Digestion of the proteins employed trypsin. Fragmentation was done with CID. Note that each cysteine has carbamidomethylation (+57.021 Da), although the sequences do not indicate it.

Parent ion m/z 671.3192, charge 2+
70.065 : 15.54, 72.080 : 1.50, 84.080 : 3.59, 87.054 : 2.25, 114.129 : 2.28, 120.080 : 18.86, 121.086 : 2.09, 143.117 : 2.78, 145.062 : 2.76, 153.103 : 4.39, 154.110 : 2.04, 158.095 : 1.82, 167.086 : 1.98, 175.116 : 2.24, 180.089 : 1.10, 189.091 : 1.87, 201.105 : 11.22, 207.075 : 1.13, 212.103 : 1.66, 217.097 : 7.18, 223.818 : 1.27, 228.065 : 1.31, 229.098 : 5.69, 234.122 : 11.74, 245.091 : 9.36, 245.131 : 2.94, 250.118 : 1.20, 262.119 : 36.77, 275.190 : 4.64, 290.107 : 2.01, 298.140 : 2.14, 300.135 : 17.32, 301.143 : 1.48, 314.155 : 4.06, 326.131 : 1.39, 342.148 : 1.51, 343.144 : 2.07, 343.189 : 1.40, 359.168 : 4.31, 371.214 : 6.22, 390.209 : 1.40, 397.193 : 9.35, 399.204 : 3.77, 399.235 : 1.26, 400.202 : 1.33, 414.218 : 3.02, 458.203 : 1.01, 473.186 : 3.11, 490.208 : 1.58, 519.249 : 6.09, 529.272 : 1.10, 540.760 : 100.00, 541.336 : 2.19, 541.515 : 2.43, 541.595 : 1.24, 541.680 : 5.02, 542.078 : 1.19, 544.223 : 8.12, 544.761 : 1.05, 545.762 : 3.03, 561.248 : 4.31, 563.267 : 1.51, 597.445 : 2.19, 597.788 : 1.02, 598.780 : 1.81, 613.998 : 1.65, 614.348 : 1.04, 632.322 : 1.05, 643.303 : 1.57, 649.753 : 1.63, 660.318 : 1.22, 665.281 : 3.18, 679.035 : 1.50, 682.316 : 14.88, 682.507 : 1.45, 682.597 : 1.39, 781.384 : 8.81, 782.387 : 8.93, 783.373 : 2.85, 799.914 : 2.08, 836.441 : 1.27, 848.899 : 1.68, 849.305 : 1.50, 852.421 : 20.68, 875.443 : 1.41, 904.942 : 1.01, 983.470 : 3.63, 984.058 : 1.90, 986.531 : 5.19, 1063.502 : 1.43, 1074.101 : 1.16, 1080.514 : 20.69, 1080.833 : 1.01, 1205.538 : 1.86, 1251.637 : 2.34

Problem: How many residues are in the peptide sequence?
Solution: It has 11 residues.

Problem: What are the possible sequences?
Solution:
#1 FNPMAVYENTR [99%]

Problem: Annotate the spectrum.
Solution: 70.065 (P immonium), 72.080 (V immonium), 120.080 (F immonium), 158.095 (y1-NH3), 175.116 (y1), 201.105 (internal-PM-CO), 212.103 (internal-NP), 229.098 (internal-PM), 234.122 (a2), 245.091 (b2-NH3), 262.119 (b2), 342.148 (b3-NH3), 343.144 (internal-NPM), 359.168 (b3), 390.209 (y3), 399.204 (internal-PMAV), 473.186 (b4-NH3), 490.208 (b4), 519.249 (y4), 540.760 (y9++), 544.223 (b5-NH3), 561.248 (b5), 597.788 (y10++), 632.322 (a6), 660.318 (b6), 665.281 (y5-NH3), 682.316 (y5), 781.384 (y6), 782.387 (y6 iso1), 852.421 (y7), 983.470 (y8), 1080.514 (y9)